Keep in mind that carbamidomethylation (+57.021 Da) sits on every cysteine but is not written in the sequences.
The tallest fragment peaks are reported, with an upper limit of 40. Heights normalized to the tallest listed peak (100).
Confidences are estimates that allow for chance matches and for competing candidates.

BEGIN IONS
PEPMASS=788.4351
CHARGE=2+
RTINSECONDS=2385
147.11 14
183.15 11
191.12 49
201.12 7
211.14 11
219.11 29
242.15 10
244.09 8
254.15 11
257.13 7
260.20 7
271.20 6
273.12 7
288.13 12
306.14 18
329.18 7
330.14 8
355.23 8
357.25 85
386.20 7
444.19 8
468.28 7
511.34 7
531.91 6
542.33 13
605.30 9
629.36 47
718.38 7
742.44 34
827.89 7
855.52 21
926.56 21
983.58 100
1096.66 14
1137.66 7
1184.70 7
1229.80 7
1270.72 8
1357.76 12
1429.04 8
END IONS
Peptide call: AFSSSIGALISGQPLK
Certainty: 0.99
Competing matches: none close
Formula: C71H118N18O22
Mass error: -7.1 ppm
Bond coverage: 12 of 15
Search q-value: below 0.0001
Taxon: Flavobacterium johnsoniae
Peaks accounted for: {"147.11": "y1", "183.15": "int. PL-CO", "191.12": "a2", "201.12": "int. SI", "211.14": "int. PL", "219.11": "b2", "242.15": "int. IGA", "260.20": "y2", "273.12": "int. SGQ", "288.13": "b3-H2O", "306.14": "b3", "329.18": "int. SIGA", "355.23": "int. IGAL", "357.25": "y3", "386.20": "int. ISGQ", "468.28": "y4-NH3", "542.33": "y5", "629.36": "y6", "742.44": "y7", "855.52": "y8", "926.56": "y9", "983.58": "y10", "1096.66": "y11", "1270.72": "y13", "1357.76": "y14"}

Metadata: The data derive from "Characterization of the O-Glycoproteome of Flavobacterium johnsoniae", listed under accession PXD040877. The biological source of the sample is Flavobacterium johnsoniae UW101. Sample conditions: strain: UW101; material: soluble fraction; extract: SDS-PAGE gel bands, trypsin digest. The proteins underwent trypsin digestion. MS used: Orbitrap Fusion Lumos.